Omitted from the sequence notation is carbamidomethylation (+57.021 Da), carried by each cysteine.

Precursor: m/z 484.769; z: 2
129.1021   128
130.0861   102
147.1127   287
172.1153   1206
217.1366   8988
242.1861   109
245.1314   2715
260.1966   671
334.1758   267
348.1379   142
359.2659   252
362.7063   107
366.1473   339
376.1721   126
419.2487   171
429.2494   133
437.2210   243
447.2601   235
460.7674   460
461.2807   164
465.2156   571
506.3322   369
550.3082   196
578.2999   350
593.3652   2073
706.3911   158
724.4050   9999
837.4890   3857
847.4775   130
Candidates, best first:
* MLMSFVLK (very strong, 99%)
Formula: C45H77N9O10S2 | Bond coverage: 7 of 7 | Precursor neutral mass: 967.523 Da | Residues the ladder does not order: none
Peak assignments: 147.1127 = y1, 260.1966 = y2, 359.2659 = y3, 506.3322 = y4, 593.3652 = y5, 724.4050 = y6, 362.7063 = y6(2+), 837.4890 = y7, 419.2487 = y7(2+), 245.1314 = b2, 376.1721 = b3, 129.1021 = y1-18, 130.0861 = y1-17, 242.1861 = y2-18, 706.3911 = y6-18, 217.1366 = a2, 334.1758 = SFV internal, 348.1379 = MSF-18 internal, 366.1473 = MSF internal, 447.2601 = SFVL internal, 465.2156 = MSFV internal

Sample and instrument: Conditions of this sample: run type: standard. Fragmentation used: HCD. The peptides are synthetic standards.